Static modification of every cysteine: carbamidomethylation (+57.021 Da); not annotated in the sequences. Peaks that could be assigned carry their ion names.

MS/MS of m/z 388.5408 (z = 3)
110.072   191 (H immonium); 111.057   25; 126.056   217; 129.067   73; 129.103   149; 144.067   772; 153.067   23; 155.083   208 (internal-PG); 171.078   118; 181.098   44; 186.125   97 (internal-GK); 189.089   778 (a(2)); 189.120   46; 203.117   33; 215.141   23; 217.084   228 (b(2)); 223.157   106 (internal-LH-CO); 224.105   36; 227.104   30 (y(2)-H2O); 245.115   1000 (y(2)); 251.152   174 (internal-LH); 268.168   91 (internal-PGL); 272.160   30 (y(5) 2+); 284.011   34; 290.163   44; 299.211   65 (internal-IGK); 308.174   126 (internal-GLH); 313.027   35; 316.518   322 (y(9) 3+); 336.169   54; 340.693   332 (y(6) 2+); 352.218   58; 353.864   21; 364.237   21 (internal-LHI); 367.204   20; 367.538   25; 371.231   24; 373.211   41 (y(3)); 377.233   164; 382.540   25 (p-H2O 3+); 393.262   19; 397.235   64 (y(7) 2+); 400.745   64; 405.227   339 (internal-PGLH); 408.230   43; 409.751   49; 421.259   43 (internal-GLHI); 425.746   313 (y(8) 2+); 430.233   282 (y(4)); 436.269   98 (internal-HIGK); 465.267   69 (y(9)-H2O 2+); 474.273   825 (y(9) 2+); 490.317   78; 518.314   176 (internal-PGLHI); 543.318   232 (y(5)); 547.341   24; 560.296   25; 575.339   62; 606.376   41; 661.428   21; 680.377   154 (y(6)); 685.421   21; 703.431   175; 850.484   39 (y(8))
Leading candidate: DTPGLHIGKPE
Reliability: 99%
Mods: none
Formula: C51H82N14O17
Monoisotopic mass: 1162.5982 Da
Source protein: Short/branched chain specific acyl-CoA dehydrogenase, mitochondrial (ACADSB, P45954)
Residues: 240-250
Precursor neutral mass: 1162.601 Da
Stretches of unproven order: D1-T2, P10-E11

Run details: The sample was sourced from Homo sapiens. Peptide fragmentation: HCD.